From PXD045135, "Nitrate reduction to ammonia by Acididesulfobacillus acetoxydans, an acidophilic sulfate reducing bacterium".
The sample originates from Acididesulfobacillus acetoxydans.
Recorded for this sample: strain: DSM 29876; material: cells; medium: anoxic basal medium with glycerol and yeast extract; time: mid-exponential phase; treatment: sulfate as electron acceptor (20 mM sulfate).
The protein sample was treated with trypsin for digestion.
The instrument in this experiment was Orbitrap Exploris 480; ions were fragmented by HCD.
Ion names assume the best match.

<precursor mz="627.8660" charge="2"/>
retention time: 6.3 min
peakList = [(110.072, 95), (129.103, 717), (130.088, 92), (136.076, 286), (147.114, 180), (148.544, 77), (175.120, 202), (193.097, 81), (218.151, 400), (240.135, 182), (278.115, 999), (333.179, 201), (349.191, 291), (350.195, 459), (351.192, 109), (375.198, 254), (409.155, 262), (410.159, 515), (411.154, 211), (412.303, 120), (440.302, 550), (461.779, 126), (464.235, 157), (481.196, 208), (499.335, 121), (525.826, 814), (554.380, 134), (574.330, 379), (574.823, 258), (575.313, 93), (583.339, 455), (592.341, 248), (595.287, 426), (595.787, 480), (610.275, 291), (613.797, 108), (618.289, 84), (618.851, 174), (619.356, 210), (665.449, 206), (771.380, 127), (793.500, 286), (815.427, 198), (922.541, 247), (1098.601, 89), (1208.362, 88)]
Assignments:
333.179: y3
815.427: y7
1098.601: y10
440.302: b4
665.449: b6
793.500: b7
922.541: b8
461.779: b8^2+
525.826: b9^2+
583.339: b10^2+
574.330: b10-18^2+
574.823: b10-17^2+
412.303: a4
618.851: precursor-18^2+
619.356: precursor-17^2+
Call: RLAVPKQEKDA
Probability: 0.99
Also possible: -
Mods: none
Molecular formula: C54H95N17O17
Calculated mass: 1253.7092 Da
Explained intensity: 35%
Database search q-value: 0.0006
Protein: Uncharacterized protein (DEACI_1824, A0A8S0WXV8)
Protein's organism: Acididesulfobacillus acetoxydans
Order not shown by the fragments: L2-V4, P5-K6